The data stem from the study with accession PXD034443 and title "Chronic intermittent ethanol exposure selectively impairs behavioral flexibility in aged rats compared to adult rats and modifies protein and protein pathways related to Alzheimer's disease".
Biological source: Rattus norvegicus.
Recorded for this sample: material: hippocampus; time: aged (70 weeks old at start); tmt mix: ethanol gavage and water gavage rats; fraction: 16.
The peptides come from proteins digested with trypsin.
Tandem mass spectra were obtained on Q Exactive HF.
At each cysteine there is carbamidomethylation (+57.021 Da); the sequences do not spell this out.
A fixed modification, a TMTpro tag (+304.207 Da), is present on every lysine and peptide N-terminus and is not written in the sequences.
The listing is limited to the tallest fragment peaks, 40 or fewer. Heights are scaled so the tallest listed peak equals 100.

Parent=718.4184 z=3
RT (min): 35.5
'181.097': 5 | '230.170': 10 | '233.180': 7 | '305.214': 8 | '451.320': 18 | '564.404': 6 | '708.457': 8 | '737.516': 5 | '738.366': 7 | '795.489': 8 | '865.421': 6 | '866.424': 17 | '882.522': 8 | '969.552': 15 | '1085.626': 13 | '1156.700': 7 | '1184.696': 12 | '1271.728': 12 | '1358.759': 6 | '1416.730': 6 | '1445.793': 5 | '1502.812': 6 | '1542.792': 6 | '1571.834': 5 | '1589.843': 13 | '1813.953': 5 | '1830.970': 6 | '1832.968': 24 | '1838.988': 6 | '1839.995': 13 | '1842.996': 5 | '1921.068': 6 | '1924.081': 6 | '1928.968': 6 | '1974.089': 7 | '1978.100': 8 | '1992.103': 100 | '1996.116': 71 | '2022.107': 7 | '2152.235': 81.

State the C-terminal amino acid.
That is lysine (K).

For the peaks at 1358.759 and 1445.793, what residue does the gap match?
Observed difference: 87.034. Matching residue: serine (S). Residue mass: 87.032.

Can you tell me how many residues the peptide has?
12 residues.

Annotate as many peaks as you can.
305.21 (whole tag), 451.32 (y1), 564.40 (y2), 708.46 (y4), 737.52 (b1), 795.49 (y5), 882.52 (y6), 969.55 (y7), 1085.63 (b4), 1156.70 (a5), 1184.70 (b5), 1271.73 (b6), 1358.76 (b7), 1416.73 (y11), 1445.79 (b8), 1502.81 (b9), 1571.83 (b10-18), 1589.84 (b10)

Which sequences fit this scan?
- KTCSVSSSGSIK (prob. 0.99)

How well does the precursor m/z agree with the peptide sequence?
Theory gives m/z 718.4187; the error is then -0.4 ppm.

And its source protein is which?
RCG59981 (Elfn2, A6HSL8), residues 627 to 638.